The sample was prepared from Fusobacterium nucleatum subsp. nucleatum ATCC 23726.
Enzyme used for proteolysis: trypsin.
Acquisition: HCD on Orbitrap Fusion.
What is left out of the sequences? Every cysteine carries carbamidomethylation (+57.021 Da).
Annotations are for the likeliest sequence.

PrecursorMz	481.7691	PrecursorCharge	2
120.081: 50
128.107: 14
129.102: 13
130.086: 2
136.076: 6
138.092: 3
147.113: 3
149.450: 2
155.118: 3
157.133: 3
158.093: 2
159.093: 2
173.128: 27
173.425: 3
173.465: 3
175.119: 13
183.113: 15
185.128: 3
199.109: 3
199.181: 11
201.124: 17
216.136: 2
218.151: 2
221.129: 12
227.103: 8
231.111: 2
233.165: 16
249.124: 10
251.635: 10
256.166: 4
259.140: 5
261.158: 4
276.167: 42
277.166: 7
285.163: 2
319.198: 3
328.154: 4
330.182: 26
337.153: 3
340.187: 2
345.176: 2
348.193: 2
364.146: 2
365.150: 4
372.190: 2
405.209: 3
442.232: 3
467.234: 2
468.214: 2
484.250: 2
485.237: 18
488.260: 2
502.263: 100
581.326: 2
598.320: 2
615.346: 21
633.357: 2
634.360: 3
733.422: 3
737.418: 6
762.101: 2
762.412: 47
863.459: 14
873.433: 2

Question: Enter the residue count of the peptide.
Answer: 8 residues long.

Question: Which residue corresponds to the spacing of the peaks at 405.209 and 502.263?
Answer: The residue matching the gap of 97.054 is proline (P), residue mass 97.053.

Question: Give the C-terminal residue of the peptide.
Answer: Arginine (R).

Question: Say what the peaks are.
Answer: 175.119 -> y1; 276.167 -> y2; 405.209 -> y3; 502.263 -> y4; 251.635 -> y4²⁺; 615.346 -> y5; 762.412 -> y6; 863.459 -> y7; 201.124 -> b2; 348.193 -> b3; 158.093 -> y1-NH3; 259.140 -> y2-NH3; 484.250 -> y4-H2O; 485.237 -> y4-NH3; 598.320 -> y5-NH3; 183.113 -> b2-H2O; 330.182 -> b3-H2O; 173.128 -> a2; 199.109 -> int(PE-CO); 221.129 -> int(TF-CO); 227.103 -> int(PE); 231.111 -> int(TF-H2O); 233.165 -> int(FI-CO); 249.124 -> int(TF); 261.158 -> int(FI); 340.187 -> int(IPE); 120.081 -> immonium F

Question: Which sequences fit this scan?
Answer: {"VTFIPETR": "very strong, 99%"}

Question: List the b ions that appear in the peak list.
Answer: b2 and b3.

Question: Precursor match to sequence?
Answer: The calculated m/z is 481.7689, so the error is +0.4 ppm.